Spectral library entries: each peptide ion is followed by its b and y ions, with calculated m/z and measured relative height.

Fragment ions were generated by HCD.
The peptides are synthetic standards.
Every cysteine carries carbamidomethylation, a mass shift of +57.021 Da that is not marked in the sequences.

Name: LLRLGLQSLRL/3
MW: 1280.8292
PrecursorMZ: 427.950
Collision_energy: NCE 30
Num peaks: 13
227.175 7 b2
277.195 6 b5 2+
288.203 13 y2
383.277 9 b3
401.287 14 y3
488.319 90 y4
528.338 67 y9 2+
553.382 72 b5
575.875 15 b10 2+
584.880 100 y10 2+
616.378 46 y5
666.466 45 b6
794.525 5 b7

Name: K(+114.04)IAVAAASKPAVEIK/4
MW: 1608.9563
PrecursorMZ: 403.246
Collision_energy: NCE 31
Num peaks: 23
147.113 35 y1
260.197 33 y2
328.703 5 y6 2+
356.229 17 b2
389.239 7 y3
392.750 8 y7 2+
427.266 60 b3
436.266 8 y8 2+
471.785 34 y9 2+
488.308 6 y4
507.303 41 y10 2+
526.335 22 b4
542.822 43 y11 2+
559.345 5 y5
592.356 9 y12 2+
597.372 8 b5
627.874 3 y13 2+
656.398 100 y6
668.409 4 b6
784.493 8 y7
871.525 15 y8
942.562 11 y9
1013.599 5 y10

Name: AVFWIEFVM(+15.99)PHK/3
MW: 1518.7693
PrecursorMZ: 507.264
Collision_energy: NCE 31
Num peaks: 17
147.113 27 y1
171.113 59 b2
284.172 13 y2
318.181 9 b3
381.224 64 y3
387.702 9 y6 2+
452.223 7 y7 2+
504.261 2 b4
508.765 32 y8 2+
528.260 19 y4
601.805 21 y9 2+
627.328 32 y5
675.339 16 y10 2+
774.397 55 y6
903.439 100 y7
1016.523 82 y8
1202.603 4 y9

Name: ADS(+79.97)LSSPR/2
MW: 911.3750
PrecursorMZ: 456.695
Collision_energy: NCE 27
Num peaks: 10
175.119 5 y1
187.071 18 b2
272.172 14 y2
354.070 9 b3
359.204 25 y3
421.176 2 y7 2+
446.236 100 y4
559.320 18 y5
726.318 14 y6
841.345 2 y7

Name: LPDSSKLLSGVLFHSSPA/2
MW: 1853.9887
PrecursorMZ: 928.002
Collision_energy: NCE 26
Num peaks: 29
187.108 30 y2
211.144 4 b2
274.140 6 y3
413.203 3 b4
498.231 21 y5
500.235 2 b5
628.330 16 b6
645.299 12 y6
741.414 17 b7
747.919 28 b14 2+
758.383 12 y7
765.420 9 y15 2+
791.435 45 b15 2+
822.933 11 y16 2+
834.951 100 b16 2+
854.498 18 b8
857.452 4 y8
871.460 19 y17 2+
914.473 11 y9
941.530 11 b9
998.552 3 b10
1001.505 24 y10
1097.620 12 b11
1114.589 15 y11
1210.704 9 b12
1227.673 10 y12
1355.768 3 y13
1357.773 13 b13
1668.896 5 b16

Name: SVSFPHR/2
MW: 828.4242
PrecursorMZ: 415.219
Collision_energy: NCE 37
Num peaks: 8
175.119 57 y1
187.108 34 b2
274.140 6 b3
312.178 10 y2
409.231 68 y3
556.299 15 y4
643.331 100 y5
742.399 2 y6

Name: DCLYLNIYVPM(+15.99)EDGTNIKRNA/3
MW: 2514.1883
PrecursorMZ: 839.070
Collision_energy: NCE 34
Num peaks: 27
276.065 100 b2
360.199 9 y3
389.149 61 b3
437.249 2 y8 2+
488.294 7 y4
552.212 14 b4
559.283 2 y10 2+
601.378 2 y5
632.801 4 y11 2+
665.296 4 b5
681.328 81 y12 2+
715.421 3 y6
730.862 10 y13 2+
779.339 2 b6
812.393 7 y14 2+
816.469 2 y7
868.935 2 y15 2+
873.490 19 y8
892.423 4 b7
925.957 3 y16 2+
982.499 2 y17 2+
988.517 6 y9
1064.031 1 y18 2+
1117.560 8 y10
1200.588 2 y20 2+
1264.595 2 y11
1361.648 19 y12